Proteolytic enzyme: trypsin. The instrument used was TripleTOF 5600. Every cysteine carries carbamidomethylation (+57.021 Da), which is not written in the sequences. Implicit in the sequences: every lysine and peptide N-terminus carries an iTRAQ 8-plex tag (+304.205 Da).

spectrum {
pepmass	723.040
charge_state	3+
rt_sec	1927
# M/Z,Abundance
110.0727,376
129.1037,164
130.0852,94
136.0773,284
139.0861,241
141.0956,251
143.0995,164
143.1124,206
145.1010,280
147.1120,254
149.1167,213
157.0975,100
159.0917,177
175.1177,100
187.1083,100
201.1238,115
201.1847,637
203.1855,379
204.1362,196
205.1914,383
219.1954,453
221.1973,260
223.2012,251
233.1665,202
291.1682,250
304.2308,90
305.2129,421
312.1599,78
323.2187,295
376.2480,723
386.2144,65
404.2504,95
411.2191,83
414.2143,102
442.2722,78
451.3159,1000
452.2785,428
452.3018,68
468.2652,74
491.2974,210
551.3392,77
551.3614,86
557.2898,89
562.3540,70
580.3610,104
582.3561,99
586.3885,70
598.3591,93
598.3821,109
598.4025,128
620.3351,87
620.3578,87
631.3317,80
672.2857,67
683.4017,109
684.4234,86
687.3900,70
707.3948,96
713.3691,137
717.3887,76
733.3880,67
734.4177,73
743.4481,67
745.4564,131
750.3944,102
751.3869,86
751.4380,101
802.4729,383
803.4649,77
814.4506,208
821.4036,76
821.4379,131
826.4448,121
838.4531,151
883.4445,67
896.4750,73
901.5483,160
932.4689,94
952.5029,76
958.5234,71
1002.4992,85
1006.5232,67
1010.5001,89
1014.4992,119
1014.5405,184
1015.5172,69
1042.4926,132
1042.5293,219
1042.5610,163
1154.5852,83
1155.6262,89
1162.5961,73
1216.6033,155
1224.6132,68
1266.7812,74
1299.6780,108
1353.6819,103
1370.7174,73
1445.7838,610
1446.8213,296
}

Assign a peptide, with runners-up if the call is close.
APLAEEWDHMTMK, secure

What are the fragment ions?
H immonium (110.07); W immonium (159.09); cleaved tag (305.21); b1 (376.25); y1 (451.32); y2 (582.36); b3 (586.39); y3 (683.40); y4 (814.45); b8 (1216.60); b9 (1353.68)

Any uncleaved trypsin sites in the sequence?
None were missed.

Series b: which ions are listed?
b1, b3, b8 and b9.

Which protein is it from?
Amine oxidase (MAOB, A0ABI7VS46), residues 139 to 151.

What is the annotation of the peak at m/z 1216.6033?
For m/z 1216.6033, the assignment is b8: the first 8 residues (APLAEEWD), charge 1+.